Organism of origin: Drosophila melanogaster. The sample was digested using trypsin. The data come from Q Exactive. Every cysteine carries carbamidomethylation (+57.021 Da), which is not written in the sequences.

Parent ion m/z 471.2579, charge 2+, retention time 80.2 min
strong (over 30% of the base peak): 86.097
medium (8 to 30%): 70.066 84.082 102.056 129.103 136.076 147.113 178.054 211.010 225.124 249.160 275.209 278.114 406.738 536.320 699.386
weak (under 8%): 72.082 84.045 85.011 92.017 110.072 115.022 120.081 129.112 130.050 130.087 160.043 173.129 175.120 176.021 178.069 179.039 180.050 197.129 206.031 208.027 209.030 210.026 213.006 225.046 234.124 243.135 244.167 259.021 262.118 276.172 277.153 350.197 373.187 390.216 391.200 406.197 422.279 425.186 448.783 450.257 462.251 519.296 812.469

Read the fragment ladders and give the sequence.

Neutral precursor mass: 940.501 Da, from m/z 471.2579 at charge 2+.

y series, reading in from the C-terminus, initial value water plus a proton (19.018):
y1 147.113: +128.095 = K
y2 275.209: +128.096 = K
y3 422.279: +147.070 = F
y4 536.320: +114.041 = N
y5 699.386: +163.066 = Y
y6 812.469: +113.083 = L/I
From the last y ion to the intact peptide (MH+): 129.04 = perhaps E

b ions: N-terminus first, starting mass one proton (1.007):
b1 130.050: +129.043 = perhaps E
b2 243.135: +113.085 = L/I
b3 406.197: +163.062 = Y

Reading, N- to C-terminus: {129.043}LYNFKK (unresolved stretches are given as masses). Any L could be I.

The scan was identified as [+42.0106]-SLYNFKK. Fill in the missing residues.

The gap of 129.043 is [+42.0106]-S, calculated 129.043.
The peptide's calculated mass is 940.502 Da.

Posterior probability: 99%
Assignments: 147.11 y1+; 275.21 y2+; 422.28 y3+; 536.32 y4+; 699.39 y5+; 350.20 y5++; 812.47 y6+; 406.74 y6++; 130.05 b1+; 243.14 b2+; 406.20 b3+; 129.10 y1-H2O+; 130.09 y1-NH3+; 519.30 y4-NH3+; 225.12 b2-H2O+; 102.06 a1+; 462.25 precursor-H2O++; 234.12 int. NF-CO; 262.12 int. NF; 276.17 int. FK; 278.11 int. YN; 390.22 int. NFK; 391.20 int. LYN; 425.19 int. YNF; 84.08 imm K-NH3; 86.10 imm L/I; 120.08 imm F; 136.08 imm Y